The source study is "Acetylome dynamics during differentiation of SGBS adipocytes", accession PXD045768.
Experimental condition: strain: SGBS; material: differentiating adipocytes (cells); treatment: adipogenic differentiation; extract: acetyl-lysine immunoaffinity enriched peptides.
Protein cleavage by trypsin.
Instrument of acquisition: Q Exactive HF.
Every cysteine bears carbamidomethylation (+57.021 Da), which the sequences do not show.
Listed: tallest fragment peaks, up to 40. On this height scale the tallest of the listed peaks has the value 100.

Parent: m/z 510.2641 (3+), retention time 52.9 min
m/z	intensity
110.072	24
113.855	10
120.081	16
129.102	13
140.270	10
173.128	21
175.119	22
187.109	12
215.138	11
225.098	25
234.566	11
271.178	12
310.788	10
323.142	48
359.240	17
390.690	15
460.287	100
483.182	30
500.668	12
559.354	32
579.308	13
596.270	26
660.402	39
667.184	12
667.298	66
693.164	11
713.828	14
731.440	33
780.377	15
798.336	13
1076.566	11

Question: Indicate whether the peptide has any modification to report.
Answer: No, nothing to report.

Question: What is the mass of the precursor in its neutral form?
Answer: 1527.770 Da, which is the difference m/z − 1.00728 multiplied by 3.

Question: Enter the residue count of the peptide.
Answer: Its length is 14 residues.

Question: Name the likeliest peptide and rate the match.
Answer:
  SHEEIAMATVTALR	99%

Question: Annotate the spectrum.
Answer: 175.119 -> y1, 359.240 -> y3, 460.287 -> y4, 559.354 -> y5, 660.402 -> y6, 731.440 -> y7, 225.098 -> b2, 483.182 -> b4, 596.270 -> b5, 667.298 -> b6, 271.178 -> y2-NH3, 110.072 -> imm. H